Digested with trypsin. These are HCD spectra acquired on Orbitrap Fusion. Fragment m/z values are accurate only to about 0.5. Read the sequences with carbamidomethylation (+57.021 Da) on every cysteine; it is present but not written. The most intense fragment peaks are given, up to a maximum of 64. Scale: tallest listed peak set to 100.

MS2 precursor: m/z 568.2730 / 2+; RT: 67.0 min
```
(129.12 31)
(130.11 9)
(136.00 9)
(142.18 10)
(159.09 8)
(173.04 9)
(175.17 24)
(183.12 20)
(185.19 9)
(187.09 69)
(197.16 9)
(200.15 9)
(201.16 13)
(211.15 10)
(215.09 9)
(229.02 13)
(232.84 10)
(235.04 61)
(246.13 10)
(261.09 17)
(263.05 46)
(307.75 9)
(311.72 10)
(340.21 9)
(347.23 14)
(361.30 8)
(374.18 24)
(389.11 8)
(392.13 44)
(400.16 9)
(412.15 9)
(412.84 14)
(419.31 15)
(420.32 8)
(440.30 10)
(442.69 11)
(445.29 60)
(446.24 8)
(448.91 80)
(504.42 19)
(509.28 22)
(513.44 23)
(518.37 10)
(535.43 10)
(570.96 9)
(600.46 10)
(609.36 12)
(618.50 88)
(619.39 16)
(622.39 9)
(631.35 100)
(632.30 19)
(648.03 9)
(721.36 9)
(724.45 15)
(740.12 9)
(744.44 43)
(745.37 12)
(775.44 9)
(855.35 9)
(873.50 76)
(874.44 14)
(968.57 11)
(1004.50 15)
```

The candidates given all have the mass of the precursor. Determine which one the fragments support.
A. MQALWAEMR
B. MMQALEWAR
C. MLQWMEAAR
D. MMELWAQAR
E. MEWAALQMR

Option D.

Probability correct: 0.99
Peak assignments: 631.35 is y5 | 873.50 is y7 | 235.04 is a2 | 445.29 is y4 | 263.05 is b2 | 392.13 is b3 | 744.44 is y6 | 175.17 is y1 | 374.18 is y3 or b3-18 | 632.30 is y5+i | 1004.50 is y8 | 874.44 is y7+i | 745.37 is y6+i | 246.13 is y2 | 159.09 is Imm-W | 446.24 is y4+i